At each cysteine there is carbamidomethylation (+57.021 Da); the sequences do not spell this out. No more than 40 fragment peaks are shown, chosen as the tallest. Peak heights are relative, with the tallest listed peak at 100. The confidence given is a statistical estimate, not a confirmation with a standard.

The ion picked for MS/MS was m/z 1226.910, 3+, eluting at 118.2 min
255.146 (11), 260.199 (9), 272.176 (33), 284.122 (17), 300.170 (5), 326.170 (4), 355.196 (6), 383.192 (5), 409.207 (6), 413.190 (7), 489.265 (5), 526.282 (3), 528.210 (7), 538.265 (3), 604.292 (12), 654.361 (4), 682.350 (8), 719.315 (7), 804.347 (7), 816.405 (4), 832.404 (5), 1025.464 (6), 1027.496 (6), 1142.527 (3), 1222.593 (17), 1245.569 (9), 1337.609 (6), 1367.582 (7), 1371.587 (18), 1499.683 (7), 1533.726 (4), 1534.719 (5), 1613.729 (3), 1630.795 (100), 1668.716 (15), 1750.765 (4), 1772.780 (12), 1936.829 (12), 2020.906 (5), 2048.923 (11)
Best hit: WIGPEVPSEVLPWEDYIPPVDYQVIDDNDIK + a calcium ion in place of two protons (+37.947 Da) (site open), probability 0.40
Measured neutral mass: 3677.708 Da
Annotated peaks:
260.20 y2
272.18 a2
284.12 int GPE
300.17 b2
326.17 int PEV
383.19 int GPEV
409.21 int PPVD
489.27 y4
528.21 int PWED
604.29 y5
654.36 a6
682.35 b6
719.32 y6
832.40 y7
1222.59 y10
1245.57 b11
1337.61 y11
1533.73 y13
1534.72 y13 isotope
1630.80 y14
1772.78 b15
2048.92 b17

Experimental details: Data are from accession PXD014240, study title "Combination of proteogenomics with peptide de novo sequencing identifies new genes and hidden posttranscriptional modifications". Taxonomy: Sordaria macrospora. Sample conditions: strain: R19027 (wild type); genotype: wild type; genome: PRJNA391581; material: mycelium; time: 7 days; medium: BMM liquid medium; method: trypsin digestion, pH 8. Digested with trypsin.